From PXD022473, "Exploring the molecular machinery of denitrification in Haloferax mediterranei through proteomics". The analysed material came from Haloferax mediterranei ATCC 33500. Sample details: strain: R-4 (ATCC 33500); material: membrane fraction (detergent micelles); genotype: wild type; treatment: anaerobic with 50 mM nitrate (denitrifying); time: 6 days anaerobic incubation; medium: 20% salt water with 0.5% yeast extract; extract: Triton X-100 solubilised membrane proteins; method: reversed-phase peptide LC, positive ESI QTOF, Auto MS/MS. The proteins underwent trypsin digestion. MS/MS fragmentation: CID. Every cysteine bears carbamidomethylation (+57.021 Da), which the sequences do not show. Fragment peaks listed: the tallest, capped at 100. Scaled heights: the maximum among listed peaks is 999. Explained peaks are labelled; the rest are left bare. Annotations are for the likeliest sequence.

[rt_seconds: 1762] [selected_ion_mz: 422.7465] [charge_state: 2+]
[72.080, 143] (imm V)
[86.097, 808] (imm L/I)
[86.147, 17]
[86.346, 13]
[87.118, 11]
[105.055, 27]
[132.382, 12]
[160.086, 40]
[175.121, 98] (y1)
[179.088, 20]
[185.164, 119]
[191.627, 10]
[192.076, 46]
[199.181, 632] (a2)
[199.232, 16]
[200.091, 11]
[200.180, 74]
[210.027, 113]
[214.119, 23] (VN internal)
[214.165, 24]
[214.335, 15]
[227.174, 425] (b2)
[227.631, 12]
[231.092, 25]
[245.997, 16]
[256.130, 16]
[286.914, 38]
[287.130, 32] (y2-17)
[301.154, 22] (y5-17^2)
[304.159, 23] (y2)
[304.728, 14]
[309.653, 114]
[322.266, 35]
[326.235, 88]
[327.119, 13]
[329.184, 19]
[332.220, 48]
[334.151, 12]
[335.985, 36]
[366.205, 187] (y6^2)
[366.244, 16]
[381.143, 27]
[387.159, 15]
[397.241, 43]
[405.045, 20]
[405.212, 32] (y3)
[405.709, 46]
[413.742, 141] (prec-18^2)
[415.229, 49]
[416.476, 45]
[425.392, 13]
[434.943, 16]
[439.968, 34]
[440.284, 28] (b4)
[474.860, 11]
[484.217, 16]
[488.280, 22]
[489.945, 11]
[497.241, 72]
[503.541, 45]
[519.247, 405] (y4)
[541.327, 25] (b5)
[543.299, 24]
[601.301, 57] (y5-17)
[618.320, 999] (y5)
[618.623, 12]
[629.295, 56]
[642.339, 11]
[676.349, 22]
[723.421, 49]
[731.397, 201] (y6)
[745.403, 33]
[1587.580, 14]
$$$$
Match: LLVNTER, 0.99
PTMs: none | Monoisotopic mass: 843.4814 Da | Mass error: -3.5 ppm | Explained intensity: 71% | Backbone bonds with an ion: 6 of 6 | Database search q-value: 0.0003 | Protein match: PPOX class F420-dependent oxidoreductase (HFX_1172, I3R3S6) | Position in protein: 45-51 | Stretches of unproven order: none